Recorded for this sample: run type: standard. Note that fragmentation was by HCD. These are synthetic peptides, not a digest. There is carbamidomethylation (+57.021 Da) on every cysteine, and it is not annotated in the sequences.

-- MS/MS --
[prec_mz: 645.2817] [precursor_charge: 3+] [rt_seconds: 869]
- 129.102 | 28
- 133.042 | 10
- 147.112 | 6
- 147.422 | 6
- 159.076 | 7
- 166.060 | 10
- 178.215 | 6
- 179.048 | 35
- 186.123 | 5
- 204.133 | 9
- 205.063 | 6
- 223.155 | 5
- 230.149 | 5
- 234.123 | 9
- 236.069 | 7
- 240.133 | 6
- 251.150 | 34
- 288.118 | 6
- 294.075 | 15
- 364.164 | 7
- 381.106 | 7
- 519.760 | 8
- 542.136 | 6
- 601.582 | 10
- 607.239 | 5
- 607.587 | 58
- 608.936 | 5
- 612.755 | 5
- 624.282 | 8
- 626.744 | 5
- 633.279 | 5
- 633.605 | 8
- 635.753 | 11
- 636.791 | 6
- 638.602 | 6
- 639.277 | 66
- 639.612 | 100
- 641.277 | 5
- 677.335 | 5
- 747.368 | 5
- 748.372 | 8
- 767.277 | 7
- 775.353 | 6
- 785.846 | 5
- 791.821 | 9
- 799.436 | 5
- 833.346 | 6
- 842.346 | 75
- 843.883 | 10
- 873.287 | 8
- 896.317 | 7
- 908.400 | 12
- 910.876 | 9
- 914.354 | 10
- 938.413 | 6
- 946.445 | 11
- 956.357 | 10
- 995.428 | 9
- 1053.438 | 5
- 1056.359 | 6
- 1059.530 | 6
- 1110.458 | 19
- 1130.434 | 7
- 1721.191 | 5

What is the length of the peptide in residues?
The peptide is 15 residues long.

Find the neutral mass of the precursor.
The calculation (m/z − 1.00728) × 3 returns 1932.823 Da.

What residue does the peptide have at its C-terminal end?
K = lysine.

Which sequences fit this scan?
IHTREQLCECNECGK
Reliability: confident

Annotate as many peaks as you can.
147.112 [y1], 204.133 [y2], 364.164 [y3], 767.277 [y6], 896.317 [y7], 1056.359 [y8], 791.821 [y12(2+)], 842.346 [y13(2+)], 910.876 [y14(2+)], 607.587 [y14(3+)], 251.150 [b2], 519.760 [b8(2+)], 785.846 [b12(2+)], 129.102 [y1-H2O], 186.123 [y2-H2O], 833.346 [y13-H2O(2+)], 748.372 [b6-NH3], 223.155 [a2], 639.277 [precursor-H2O(3+)], 639.612 [precursor-NH3(3+)], 133.042 [immonium C(cam)]